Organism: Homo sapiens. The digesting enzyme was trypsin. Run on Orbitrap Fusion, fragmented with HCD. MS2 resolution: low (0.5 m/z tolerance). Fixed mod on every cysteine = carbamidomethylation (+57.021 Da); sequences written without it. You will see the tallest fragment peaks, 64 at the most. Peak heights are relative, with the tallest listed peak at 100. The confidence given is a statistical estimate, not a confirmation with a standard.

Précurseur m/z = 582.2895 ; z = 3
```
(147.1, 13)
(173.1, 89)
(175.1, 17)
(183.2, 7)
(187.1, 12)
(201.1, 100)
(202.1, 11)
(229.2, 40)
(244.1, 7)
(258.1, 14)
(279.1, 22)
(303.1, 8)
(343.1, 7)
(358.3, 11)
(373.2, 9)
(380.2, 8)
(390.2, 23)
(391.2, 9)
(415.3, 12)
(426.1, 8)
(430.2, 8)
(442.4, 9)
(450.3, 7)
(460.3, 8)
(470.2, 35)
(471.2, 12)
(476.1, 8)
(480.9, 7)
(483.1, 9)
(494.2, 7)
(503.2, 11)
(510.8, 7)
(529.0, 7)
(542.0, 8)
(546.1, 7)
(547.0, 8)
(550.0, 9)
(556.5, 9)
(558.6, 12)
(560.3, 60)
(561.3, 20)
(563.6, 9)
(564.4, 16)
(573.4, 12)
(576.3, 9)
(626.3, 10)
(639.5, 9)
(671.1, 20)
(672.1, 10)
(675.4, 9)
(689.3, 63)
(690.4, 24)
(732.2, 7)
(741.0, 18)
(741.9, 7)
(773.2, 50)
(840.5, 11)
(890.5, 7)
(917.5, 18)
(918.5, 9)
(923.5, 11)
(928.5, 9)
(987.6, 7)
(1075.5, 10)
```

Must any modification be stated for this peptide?
Yes (oxidation on M8).

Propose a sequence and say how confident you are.
- SLGEQDQM(ox)TLRPPEK - 0.99

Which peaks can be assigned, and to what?
  147.1 y1
  173.1 a2
  183.2 b2-H2O
  187.1 y3²⁺
  201.1 b2
  258.1 b3 or y2-H2O
  373.2 y3
  470.2 y4
  471.2 y4 M+1
  494.2 y8²⁺
  558.6 y9²⁺
  560.3 b10²⁺
  576.3 precursor-H2O³⁺
  626.3 y5
  773.2 y13²⁺
  840.5 y7
  987.6 y8